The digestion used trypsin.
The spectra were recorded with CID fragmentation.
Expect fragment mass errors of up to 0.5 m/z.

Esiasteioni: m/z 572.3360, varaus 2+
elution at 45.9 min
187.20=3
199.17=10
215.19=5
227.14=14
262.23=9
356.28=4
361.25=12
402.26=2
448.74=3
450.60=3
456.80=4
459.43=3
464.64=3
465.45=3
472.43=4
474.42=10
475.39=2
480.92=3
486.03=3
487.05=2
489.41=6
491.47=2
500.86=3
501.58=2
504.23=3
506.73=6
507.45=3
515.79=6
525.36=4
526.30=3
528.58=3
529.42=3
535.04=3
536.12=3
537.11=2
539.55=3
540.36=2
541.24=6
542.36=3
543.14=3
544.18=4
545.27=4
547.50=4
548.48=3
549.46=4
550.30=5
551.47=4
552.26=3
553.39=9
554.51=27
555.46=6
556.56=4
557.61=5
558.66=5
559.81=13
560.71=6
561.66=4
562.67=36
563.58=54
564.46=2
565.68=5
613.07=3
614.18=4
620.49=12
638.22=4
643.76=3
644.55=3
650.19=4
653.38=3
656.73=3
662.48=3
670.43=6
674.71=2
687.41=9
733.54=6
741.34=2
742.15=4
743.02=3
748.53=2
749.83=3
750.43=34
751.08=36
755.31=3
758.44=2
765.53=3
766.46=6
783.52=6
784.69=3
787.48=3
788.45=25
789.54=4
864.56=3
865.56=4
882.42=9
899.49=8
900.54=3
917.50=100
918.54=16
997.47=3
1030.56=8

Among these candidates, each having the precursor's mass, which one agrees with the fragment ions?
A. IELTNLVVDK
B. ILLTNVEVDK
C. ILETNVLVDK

C fits best. Match counts for b and y ions: 11 for A, 12 for B and 16 for C.

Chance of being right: 0.99
Annotation: 199.17 a2 | 227.14 b2 | 262.23 y2 | 356.28 b3 | 361.25 y3 | 474.42 y4 | 475.39 y4 iso1 | 553.39 b5-H2O | 563.58 precursor-H2O^2 | 653.38 b6-NH3 | 687.41 y6 | 765.53 b7-H2O | 766.46 b7-NH3 | 783.52 b7 | 784.69 b7 iso1 | 788.45 y7 | 789.54 y7 iso1 | 864.56 b8-H2O | 865.56 b8-NH3 | 882.42 b8 | 899.49 y8-H2O | 917.50 y8 | 918.54 y8 iso1 | 997.47 b9 | 1030.56 y9